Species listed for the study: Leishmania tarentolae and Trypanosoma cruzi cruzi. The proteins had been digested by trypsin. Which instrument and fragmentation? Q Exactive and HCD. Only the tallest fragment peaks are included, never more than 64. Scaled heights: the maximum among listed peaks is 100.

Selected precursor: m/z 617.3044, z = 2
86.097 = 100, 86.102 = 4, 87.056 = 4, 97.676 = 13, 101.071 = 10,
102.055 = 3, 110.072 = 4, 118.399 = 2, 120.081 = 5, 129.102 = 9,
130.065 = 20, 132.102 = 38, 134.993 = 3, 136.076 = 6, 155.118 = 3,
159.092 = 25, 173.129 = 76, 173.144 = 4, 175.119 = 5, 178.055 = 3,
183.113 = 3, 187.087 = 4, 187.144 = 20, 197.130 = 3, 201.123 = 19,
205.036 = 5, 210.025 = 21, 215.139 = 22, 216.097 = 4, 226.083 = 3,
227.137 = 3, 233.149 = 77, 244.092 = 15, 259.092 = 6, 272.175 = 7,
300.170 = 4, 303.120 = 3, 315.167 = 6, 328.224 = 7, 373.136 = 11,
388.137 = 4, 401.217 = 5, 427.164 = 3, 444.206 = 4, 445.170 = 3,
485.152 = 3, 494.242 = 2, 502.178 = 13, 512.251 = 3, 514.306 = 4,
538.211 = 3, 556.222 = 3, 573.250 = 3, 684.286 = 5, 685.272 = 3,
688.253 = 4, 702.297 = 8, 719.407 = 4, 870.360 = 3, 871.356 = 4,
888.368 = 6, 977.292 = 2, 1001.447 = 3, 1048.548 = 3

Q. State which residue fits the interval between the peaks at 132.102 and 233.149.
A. With a residue mass of 101.048, threonine (T) matches the gap of 101.047.

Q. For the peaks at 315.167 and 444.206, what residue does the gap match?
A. The observed gap, 129.039, agrees with the residue mass of glutamate (E), 129.043.

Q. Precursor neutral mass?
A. With 1.00728 as the proton mass, (m/z − 1.00728) × 2 = 1232.594 Da.

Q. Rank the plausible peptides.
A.
1. TVNEEEWLTL 0.99

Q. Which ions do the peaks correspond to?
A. 86.097 immonium L/I; 87.056 immonium N; 102.055 immonium E; 132.102 y1; 159.092 immonium W; 173.129 a2; 183.113 b2-H2O; 201.123 b2; 215.139 y2-H2O; 216.097 internal NE-CO; 226.083 internal NE-H2O; 233.149 y2; 244.092 internal NE; 259.092 internal EE; 272.175 internal WL-CO; 300.170 internal WL; 315.167 b3; 328.224 y3-H2O; 373.136 internal NEE; 388.137 internal EEE; 401.217 internal WLT; 427.164 internal EEW-H2O; 444.206 b4; 445.170 internal EEW; 502.178 internal NEEE; 514.306 y4-H2O; 556.222 b5-NH3; 573.250 b5; 684.286 b6-H2O; 685.272 b6-NH3; 702.297 b6; 870.360 b7-H2O; 871.356 b7-NH3; 888.368 b7; 1001.447 b8

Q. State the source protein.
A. Uncharacterized protein (LtaPh_3032500, A0A640KPI4, Leishmania tarentolae), residues 524 to 533.

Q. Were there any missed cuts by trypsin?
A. It has none.

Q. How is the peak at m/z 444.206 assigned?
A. mz=444.206; ion=b4; description=the first 4 residues (TVNE), charge 1+

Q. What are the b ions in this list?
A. b2, b3, b4, b5, b6, b7 and b8.